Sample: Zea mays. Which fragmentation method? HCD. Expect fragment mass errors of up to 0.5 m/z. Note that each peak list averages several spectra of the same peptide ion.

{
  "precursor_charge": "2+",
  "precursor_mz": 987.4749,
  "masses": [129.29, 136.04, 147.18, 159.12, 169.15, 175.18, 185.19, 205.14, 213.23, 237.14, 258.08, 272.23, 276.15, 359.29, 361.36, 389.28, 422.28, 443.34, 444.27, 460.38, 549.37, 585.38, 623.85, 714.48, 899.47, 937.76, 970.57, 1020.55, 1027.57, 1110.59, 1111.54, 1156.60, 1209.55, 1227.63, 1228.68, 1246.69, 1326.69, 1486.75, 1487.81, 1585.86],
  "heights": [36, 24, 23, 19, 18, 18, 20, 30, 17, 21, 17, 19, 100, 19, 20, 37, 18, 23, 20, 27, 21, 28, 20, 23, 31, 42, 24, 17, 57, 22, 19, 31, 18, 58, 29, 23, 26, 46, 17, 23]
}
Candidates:
1) GFALVC(cam)VAEGAGQEYFQK - firm
Mods: carbamidomethylation on C6; Bond coverage: 14 of 17; Order not fixed by the main ion series: G1-F2, G12-Q13, F16-Q17
What each peak is:
147.18: y1 +K
422.28: y3 +FQ
585.38: y4 +Y
714.48: y5 +E
899.47: y7 +GQ
970.57: y8 +A
1027.57: y9 +G
1156.60: y10 +E
1227.63: y11 +A
1326.69: y12 +V
1486.75: y13 +C(cam)
1585.86: y14 +V
205.14: b2 +GF
276.15: b3 +A
389.28: b4 +L
1209.55: y11-H2O
361.36: a4
460.38: a5
129.29: y1-H2O or y2-H2O++
258.08: b3-H2O or y2-NH3
136.04: immonium Y
1228.68: y11 isotope
1487.81: y13 isotope